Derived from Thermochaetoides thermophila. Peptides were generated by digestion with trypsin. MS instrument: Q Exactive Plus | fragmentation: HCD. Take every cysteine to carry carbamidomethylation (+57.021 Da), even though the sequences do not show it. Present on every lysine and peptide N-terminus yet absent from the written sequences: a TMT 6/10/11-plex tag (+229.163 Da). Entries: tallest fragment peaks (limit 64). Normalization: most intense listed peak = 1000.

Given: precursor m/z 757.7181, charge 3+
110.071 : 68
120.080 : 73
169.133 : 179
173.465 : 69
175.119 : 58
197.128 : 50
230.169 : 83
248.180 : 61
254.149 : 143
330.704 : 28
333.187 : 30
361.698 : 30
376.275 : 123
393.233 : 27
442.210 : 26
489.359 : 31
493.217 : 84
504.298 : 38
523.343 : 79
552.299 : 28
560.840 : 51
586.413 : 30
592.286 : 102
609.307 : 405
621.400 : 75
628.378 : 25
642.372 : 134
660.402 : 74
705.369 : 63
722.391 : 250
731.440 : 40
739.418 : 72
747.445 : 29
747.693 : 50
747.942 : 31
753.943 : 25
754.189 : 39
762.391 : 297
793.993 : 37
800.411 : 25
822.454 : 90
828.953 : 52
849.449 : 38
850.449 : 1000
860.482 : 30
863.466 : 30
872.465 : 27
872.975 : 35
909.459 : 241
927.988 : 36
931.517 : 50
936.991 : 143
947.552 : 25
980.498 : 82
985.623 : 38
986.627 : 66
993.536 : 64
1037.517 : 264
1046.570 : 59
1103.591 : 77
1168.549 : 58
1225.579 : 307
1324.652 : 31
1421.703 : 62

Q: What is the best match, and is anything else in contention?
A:
1) YTDLQPVGMGAFGLVCSAR | 99%

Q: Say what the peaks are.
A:
- 850.449: b5
- 609.307: b3
- 1225.579: y12
- 762.391: y7
- 1037.517: y10
- 722.391: b4
- 909.459: y8
- 169.133: int PV-CO
- 254.149: int PVG
- 592.286: y5
- 822.454: a5
- 493.217: y4
- 230.169: intact tag
- 980.498: y9
- 1103.591: b8
- 120.080: Imm-F
- 705.369: y6
- 1421.703: y14
- 1046.570: b7
- 1168.549: y11
- 175.119: y1
- 197.128: int PV
- 1324.652: y13
- 333.187: y3
- 393.233: b1
- 442.210: int PVGMG

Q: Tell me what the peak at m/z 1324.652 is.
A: m/z: 1324.652 | Ion: y13 | Description: the last 13 residues (VGMGAFGLVCSAR), charge 1+

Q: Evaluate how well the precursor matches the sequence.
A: Theory gives m/z 757.7203; the error is then -2.9 ppm.

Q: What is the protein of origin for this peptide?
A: Mitogen-activated protein kinase (CTHT_0039110, G0S3W4, Chaetomium thermophilum), residues 20 to 38.